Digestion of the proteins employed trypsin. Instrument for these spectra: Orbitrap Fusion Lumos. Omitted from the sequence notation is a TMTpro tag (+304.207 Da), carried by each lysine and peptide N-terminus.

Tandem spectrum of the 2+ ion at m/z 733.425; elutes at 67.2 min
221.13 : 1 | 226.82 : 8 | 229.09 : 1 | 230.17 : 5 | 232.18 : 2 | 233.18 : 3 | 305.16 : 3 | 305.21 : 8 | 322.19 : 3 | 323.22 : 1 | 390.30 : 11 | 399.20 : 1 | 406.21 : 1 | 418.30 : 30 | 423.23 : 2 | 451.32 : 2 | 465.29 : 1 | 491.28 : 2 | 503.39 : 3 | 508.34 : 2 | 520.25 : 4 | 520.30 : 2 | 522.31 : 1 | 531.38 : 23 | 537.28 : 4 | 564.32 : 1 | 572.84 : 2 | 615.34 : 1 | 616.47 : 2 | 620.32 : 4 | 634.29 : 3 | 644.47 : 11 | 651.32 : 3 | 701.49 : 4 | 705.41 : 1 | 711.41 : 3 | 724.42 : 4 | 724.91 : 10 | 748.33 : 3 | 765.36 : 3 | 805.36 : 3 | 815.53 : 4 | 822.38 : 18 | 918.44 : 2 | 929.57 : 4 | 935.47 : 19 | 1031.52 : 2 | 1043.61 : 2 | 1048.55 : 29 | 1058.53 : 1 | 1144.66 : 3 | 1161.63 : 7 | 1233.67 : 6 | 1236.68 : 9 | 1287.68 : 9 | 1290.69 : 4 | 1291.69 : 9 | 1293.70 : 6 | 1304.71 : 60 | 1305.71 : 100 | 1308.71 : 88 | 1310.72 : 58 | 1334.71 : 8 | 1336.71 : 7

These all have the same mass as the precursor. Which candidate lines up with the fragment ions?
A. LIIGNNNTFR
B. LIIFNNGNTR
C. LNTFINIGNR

LIIGNNNTFR, candidate A. How many b and y ions match? 16 for A, 6 for B and 2 for C.

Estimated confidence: 99%
What each peak is:
- y2, 322.19
- y3, 423.23
- y4, 537.28
- y5, 651.32
- y6, 765.36
- y7, 822.38
- y8, 935.47
- y9, 1048.55
- b1, 418.30
- b2, 531.38
- b3, 644.47
- b4, 701.49
- b5, 815.53
- b6, 929.57
- b7, 1043.61
- b8, 1144.66
- y2-NH3, 305.16
- y3-NH3, 406.21
- y4-NH3, 520.25
- y5-NH3, 634.29
- y6-NH3, 748.33
- y7-NH3, 805.36
- y8-NH3, 918.44
- y9-NH3, 1031.52
- a1, 390.30
- a2, 503.39
- a3, 616.47
- prec-H2O++, 724.42
- prec-NH3++, 724.91
- internal IGNN, 399.20
- whole tag, 305.21